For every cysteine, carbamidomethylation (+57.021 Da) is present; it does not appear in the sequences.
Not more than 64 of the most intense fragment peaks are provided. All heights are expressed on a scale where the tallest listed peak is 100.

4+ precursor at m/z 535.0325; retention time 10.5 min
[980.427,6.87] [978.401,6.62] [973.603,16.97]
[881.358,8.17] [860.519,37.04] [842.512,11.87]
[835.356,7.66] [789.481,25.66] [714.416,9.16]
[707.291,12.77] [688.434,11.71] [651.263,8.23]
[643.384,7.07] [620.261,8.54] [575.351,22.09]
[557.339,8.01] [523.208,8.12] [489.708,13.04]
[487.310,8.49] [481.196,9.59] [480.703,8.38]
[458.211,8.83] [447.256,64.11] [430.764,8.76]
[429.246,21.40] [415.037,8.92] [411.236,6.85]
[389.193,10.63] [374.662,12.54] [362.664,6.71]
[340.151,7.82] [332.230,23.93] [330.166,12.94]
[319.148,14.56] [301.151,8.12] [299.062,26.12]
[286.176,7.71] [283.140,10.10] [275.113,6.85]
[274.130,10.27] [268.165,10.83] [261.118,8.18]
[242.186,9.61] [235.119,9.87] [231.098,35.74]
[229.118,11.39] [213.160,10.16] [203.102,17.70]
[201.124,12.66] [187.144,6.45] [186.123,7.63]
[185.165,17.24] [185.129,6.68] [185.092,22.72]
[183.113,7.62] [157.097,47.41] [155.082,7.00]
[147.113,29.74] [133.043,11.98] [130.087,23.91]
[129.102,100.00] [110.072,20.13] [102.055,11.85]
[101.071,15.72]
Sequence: SPGPHCAQTEVIATLKN[+0.9840]GKK
Confidence: firm, 99%
Other contenders: none close
Modifications: deamidation on N17
Intensity explained: 78%
Protein match: C-X-C motif chemokine 3 (CXCL3, P19876)
Species: Homo sapiens
Order not shown by the fragments: S1-P2, G3-A7, T9-V11, G18-K19
Peaks accounted for: y1-H2O 129.102; y4 447.256; a2 157.097; y8 860.519; internal TE 231.098; y1 147.113; y7 789.481; y3 332.230; y1-NH3 130.087; b2 185.092; y5 575.351; y4-H2O 429.246; imm. H 110.072; internal TE-CO 203.102; internal VI-CO 185.165; y9 973.603; imm. Q 101.071; internal TEV 330.166; b7 707.291; internal EV-CO 201.124; imm. C(cam) 133.043; y8-H2O 842.512; imm. E 102.055; y6 688.434; internal EV 229.118; internal IAT-H2O 268.165; internal PGPH 389.193; internal VI 213.160; internal AQT-H2O 283.140; internal PH 235.119; internal LK 242.186; b5-H2O 458.211; y8^2 430.764; internal PGPHCA 620.261; y9^2 487.310; internal AQT 301.151; internal IAT 286.176; b8 835.356; internal GK 186.123; internal PG 155.082; internal IA 185.129

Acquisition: Material from Homo sapiens was analysed. Conditions of this sample: material: cell culture supernatant; extract: secreted protein fraction; treatment: interleukin 1-beta; method: data-dependent LC-MS/MS, Q Exactive, label-free. Proteins were subjected to digestion with trypsin. Precursor fragmentation: HCD.